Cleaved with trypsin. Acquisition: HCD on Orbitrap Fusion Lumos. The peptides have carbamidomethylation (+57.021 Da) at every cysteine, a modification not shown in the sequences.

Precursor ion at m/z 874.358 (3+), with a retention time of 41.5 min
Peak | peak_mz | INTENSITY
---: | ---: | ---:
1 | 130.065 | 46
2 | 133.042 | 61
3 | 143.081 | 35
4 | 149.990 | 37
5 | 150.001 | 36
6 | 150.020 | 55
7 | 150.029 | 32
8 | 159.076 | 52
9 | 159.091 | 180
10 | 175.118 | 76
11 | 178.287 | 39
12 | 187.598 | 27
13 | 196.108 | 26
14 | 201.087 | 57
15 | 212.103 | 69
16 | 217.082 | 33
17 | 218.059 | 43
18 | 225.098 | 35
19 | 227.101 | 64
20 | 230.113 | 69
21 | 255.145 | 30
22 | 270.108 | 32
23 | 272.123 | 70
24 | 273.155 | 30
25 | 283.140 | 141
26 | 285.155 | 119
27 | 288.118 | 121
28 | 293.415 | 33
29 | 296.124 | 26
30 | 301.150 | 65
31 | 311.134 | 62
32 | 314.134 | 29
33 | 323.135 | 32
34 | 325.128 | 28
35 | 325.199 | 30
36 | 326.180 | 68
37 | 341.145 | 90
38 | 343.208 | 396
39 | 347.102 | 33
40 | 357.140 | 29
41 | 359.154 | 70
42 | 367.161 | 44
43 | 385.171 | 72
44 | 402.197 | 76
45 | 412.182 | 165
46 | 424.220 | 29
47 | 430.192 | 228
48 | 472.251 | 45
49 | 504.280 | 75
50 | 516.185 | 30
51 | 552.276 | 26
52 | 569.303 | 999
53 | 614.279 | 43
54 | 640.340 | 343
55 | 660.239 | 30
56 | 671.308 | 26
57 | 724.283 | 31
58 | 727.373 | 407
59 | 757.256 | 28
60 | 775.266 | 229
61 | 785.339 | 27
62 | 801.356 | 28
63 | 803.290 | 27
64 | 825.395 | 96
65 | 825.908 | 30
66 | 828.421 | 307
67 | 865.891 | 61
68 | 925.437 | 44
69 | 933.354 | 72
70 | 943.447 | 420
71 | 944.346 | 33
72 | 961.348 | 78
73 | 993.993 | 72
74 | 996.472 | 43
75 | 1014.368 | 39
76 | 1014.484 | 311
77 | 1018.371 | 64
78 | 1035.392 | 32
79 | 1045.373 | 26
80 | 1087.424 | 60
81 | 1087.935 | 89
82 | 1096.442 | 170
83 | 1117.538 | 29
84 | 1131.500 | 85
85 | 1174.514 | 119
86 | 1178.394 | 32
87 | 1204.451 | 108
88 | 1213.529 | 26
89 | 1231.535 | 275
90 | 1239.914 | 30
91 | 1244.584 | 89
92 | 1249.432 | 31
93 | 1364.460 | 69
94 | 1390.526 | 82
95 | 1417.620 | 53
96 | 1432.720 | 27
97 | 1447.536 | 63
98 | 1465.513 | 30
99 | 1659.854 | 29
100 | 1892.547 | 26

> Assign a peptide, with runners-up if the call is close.
AASAEPSGGGCGSDWGCADTSAPEPAR - secure, 99%

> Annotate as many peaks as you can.
175.118 is y1 | 343.208 is y3 | 472.251 is y4 | 569.303 is y5 | 285.155 is y5 2+ | 640.340 is y6 | 727.373 is y7 | 828.421 is y8 | 943.447 is y9 | 1014.484 is y10 | 1174.514 is y11 | 1231.535 is y12 | 1417.620 is y13 | 1096.442 is y22 2+ | 143.081 is b2 | 230.113 is b3 | 301.150 is b4 | 430.192 is b5 | 614.279 is b7 | 785.339 is b10 | 1204.451 is b14 | 1390.526 is b15 | 325.199 is y3-H2O | 326.180 is y3-NH3 | 552.276 is y5-NH3 | 925.437 is y9-H2O | 996.472 is y10-H2O | 1213.529 is y12-H2O | 1087.935 is y22-NH3 2+ | 212.103 is b3-H2O | 283.140 is b4-H2O | 412.182 is b5-H2O | 273.155 is a4 | 402.197 is a5 | 159.076 is internal AS | 201.087 is internal AE | 217.082 is internal DT | 218.059 is internal GC | 227.101 is internal EP | 270.108 is internal SAE-H2O | 288.118 is internal SAE | 296.124 is internal EPS-H2O | 314.134 is internal EPS | 347.102 is internal CAD | 359.154 is internal ASAE | 385.171 is internal SAEP | 516.185 is internal PSGGGC | 133.042 is immonium C(cam) | 159.091 is immonium W

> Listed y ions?
y1, y3, y4, y5, y6, y7, y8, y9, y10, y11, y12, y13 and y22.

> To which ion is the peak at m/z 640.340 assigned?
The m/z 640.340 peak is y6, meaning the last 6 residues (APEPAR), charge 1+.

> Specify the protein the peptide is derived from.
E3 ubiquitin-protein ligase RNF217 (RNF217, Q8TC41), residues 45 to 71.

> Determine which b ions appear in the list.
b2, b3, b4, b5, b7, b10, b14 and b15.